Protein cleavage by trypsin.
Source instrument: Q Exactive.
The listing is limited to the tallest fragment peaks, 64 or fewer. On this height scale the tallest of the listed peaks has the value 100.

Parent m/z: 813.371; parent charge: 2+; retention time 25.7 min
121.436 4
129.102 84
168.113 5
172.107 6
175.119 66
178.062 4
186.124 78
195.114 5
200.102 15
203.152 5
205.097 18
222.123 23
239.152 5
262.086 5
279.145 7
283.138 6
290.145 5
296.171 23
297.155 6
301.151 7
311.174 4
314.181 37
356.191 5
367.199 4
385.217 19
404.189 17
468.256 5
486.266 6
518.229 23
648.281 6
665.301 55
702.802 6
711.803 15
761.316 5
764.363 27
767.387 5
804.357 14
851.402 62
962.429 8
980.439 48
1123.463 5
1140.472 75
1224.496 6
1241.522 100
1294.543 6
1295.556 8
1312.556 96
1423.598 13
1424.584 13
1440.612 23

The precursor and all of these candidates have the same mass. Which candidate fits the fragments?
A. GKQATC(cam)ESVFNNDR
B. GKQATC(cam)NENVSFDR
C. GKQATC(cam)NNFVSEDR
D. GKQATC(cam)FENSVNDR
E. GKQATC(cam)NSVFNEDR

A: GKQATC(cam)ESVFNNDR. The matched b and y ions number 16 for A, 11 for B, 11 for C, 13 for D and 11 for E.

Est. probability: 0.99
Interpreted peaks:
- b2-H2O+, 168.113
- int(QA-CO), 172.107
- y1+, 175.119
- b2+, 186.124
- int(QA), 200.102
- int(TC(cam)), 262.086
- int(QAT-H2O), 283.138
- y2+, 290.145
- b3-H2O+, 296.171
- b3-NH3+, 297.155
- int(QAT), 301.151
- b3+, 314.181
- b4+, 385.217
- y3+, 404.189
- b5-H2O+, 468.256
- b5+, 486.266
- y4+, 518.229
- y5-NH3+, 648.281
- y5+, 665.301
- y12-H2O++, 711.803
- y6+, 764.363
- p-H2O++, 804.357
- y7+, 851.402
- y8-H2O+, 962.429
- y8+, 980.439
- y9+, 1140.472
- y10-NH3+, 1224.496
- y10+, 1241.522
- y11-H2O+, 1294.543
- y11-H2O+ isotope, 1295.556
- y11+, 1312.556
- y12-NH3+, 1423.598
- y12+, 1440.612